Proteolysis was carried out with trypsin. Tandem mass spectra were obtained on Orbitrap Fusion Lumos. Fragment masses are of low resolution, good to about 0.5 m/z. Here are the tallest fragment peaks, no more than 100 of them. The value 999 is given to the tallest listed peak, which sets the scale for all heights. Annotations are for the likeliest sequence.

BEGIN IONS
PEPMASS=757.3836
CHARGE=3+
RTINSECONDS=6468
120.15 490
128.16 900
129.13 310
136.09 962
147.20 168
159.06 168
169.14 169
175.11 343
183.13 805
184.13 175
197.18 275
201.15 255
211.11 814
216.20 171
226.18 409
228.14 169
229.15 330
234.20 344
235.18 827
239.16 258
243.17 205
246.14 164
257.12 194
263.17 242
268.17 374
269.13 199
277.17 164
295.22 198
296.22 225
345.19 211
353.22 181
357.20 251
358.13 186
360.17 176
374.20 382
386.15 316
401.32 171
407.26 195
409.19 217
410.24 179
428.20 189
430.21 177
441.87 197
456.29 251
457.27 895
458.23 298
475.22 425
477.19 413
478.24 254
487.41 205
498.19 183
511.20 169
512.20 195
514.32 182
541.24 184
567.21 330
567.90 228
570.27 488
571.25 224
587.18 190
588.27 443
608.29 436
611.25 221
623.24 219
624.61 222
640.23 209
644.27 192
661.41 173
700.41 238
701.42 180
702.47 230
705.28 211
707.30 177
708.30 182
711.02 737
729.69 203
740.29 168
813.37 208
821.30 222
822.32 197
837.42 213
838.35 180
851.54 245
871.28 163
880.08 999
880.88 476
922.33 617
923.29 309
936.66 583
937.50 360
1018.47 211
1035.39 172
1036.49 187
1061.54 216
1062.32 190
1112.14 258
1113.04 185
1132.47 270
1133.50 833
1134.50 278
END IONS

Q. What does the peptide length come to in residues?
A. Residues: 19.

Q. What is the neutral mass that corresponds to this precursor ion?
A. The neutral mass is 2269.129 Da, from (m/z − 1.00728) × 3.

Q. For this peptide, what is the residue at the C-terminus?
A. Lysine, symbol K.

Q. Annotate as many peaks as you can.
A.
y1 147.20
y2 234.20
y4 477.19
y5 608.29
y6 707.30
y7 821.30
y8 922.33
y9 1035.39
y12(2+) 711.02
b2 263.17
b3 360.17
a2 235.18
immonium Y 136.09
immonium W 159.06
y8 isotope 923.29

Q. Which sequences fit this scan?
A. YVPLYTIPQC[+57.0215]ITNVMGWSK
How sure: 99%

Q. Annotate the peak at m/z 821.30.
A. m/z 821.30 is labelled y7, which refers to the last 7 residues (NVMGWSK), charge 1+.

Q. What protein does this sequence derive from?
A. Nucleotide pyrophosphohydrolase (SPN3US_0235, G5DEX8), residues 95 to 113.

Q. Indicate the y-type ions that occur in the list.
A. y1, y2, y4, y5, y6, y7, y8, y9 and y12.

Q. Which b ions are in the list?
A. b2 and b3.